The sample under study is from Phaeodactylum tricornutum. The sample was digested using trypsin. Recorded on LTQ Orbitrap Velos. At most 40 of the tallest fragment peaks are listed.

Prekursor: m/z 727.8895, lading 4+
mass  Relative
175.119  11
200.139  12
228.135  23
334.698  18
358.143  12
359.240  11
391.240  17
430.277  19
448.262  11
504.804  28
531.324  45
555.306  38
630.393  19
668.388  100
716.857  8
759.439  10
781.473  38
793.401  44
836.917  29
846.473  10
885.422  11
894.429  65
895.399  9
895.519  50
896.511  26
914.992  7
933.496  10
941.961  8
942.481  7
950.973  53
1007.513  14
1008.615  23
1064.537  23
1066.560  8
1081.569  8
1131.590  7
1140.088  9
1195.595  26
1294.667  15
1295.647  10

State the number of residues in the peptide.
24 residues.

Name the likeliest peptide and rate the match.
(+304.21)-SYLINLIDSPGHVDFSSEVTAALR
Confidence: 99%

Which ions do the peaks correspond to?
y1 = 175.119, int IN-28 = 200.139, int IN = 228.135, y3 = 359.240, y4 = 430.277, y5 = 531.324, b2 = 555.306, y6 = 630.393, b3 = 668.388, y7 = 759.439, b4 = 781.473, y15^2 = 793.401, y16^2 = 836.917, y8 = 846.473, y17-18^2 = 885.422, y17^2 = 894.429, b5 = 895.519, b14^2 = 914.992, y9 = 933.496, y18-18^2 = 941.961, y18^2 = 950.973, y19^2 = 1007.513, y20^2 = 1064.537, b17-18^2 = 1066.560, b18^2 = 1140.088, y11 = 1195.595, y12 = 1294.667